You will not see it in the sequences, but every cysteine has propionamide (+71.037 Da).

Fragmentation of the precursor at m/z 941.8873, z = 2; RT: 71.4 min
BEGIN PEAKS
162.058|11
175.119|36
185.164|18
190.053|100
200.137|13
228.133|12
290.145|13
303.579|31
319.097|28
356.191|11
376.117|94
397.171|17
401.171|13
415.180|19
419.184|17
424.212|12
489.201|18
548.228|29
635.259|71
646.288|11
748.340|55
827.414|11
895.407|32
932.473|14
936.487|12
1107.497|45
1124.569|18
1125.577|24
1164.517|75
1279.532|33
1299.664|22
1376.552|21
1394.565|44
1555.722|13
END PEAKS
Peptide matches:
* (ac)-M(ox)EGLDDGPDFLSEEDR, 99%
PTMs: acetylation on the N-terminus and oxidation on M1
Calculated mass: 1881.7575 Da
Bonds covered: 14 of 15
Protein: Sorting nexin (SNX6, A0AAA9TA46)
Residues: 14-29
Organism: Bos taurus
Observed mass: 1881.760 Da
Residues whose order the peaks leave open: P8-D9
Ion assignments:
162.058 a1+
175.119 y1+
190.053 b1+
290.145 y2+
319.097 b2+
376.117 b3+
401.171 y3-H2O+
415.180 internal EGLD
419.184 y3+
489.201 b4+
548.228 y4+
635.259 y5+
748.340 y6+
895.407 y7+
1107.497 y9+
1164.517 y10+
1279.532 y11+
1376.552 y12-H2O+
1394.565 y12+

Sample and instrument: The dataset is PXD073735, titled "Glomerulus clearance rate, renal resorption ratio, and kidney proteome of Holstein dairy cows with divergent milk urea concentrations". Material from Bos taurus was analysed. Experimental condition: strain: German Holstein; material: kidney cortex and medulla; medium: total mixed ration, 15% crude protein. The proteins were cleaved with trypsin. Recorded on Q Exactive HF.